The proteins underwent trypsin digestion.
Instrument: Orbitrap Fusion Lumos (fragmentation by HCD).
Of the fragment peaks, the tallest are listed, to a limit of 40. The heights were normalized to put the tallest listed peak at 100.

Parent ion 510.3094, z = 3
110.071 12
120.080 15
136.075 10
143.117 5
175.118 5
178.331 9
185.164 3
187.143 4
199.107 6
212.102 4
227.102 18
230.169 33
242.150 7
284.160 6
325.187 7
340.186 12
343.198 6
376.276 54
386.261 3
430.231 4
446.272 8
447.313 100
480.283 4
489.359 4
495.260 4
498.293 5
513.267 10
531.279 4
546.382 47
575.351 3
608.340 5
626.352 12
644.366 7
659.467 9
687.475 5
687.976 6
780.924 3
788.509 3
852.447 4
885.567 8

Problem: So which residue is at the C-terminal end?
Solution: Lysine (K)

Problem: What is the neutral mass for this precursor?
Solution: In daltons, 1527.906, from (m/z − 1.00728) × 3.

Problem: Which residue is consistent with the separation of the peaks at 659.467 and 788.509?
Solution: gap=129.042; residue=glutamate (E); residue mass=129.043

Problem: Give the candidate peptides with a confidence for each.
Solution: STLQTLPEIVAK(tmt)
Match confidence: secure

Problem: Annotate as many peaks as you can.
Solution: 376.276 y1+, 447.313 y2+, 546.382 y3+, 659.467 y4+, 788.509 y5+, 885.567 y6+, 430.231 b4+, 531.279 b5+, 644.366 b6+, 284.160 b3-H2O+, 513.267 b5-H2O+, 626.352 b6-H2O+, 852.447 b8-H2O+, 199.107 internal PE-CO, 227.102 internal PE, 242.150 internal LQ, 325.187 internal TLQ-H2O, 340.186 internal LPE, 343.198 internal TLQ, 230.169 tag ion

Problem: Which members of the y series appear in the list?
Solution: y1, y2, y3, y4, y5 and y6.